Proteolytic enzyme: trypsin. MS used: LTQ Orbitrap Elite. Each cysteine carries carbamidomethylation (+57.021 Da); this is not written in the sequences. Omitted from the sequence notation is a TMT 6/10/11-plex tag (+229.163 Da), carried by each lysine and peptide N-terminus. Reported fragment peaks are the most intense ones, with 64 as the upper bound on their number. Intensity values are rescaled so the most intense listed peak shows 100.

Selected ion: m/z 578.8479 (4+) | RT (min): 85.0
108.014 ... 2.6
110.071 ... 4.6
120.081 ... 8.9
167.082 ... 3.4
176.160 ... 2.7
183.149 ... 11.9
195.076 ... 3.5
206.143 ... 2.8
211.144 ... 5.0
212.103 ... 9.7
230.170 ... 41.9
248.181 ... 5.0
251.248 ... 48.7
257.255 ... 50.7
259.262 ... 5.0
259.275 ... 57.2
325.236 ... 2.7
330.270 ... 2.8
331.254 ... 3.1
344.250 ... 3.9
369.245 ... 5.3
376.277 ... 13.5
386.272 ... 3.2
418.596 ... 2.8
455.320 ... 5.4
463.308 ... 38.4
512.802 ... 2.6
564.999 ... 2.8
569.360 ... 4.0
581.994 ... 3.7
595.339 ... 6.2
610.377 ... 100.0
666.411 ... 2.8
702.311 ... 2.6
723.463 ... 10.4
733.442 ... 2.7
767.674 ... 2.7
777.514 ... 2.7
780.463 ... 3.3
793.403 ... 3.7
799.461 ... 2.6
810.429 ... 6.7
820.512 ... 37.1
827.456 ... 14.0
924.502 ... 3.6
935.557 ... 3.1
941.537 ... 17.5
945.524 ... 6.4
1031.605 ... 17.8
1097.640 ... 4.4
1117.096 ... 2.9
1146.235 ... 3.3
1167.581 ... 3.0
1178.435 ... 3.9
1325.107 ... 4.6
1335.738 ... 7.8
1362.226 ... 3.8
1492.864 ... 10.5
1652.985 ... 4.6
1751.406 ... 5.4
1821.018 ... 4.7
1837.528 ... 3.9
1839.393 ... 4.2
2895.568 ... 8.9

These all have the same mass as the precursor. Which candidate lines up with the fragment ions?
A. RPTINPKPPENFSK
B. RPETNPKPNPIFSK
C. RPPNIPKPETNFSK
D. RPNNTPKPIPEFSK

Option B. Ion matches (b and y): 4 for A, 10 for B, 4 for C and 4 for D.

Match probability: 99%
Assigned peaks: 376.28 -> y1 | 463.31 -> y2 | 610.38 -> y3 | 723.46 -> y4 | 820.51 -> y5 | 1031.61 -> y7 | 386.27 -> b1 | 827.46 -> b5 | 924.50 -> b6 | 1492.86 -> b9 | 595.34 -> b3-17 | 810.43 -> b5-17 | 799.46 -> a5 | 183.15 -> internal-PI-28 | 211.14 -> internal-PI | 212.10 -> internal-NP | 455.32 -> internal-PK | 569.36 -> internal-NPK | 666.41 -> internal-NPKP | 120.08 -> imm(F) | 230.17 -> whole tag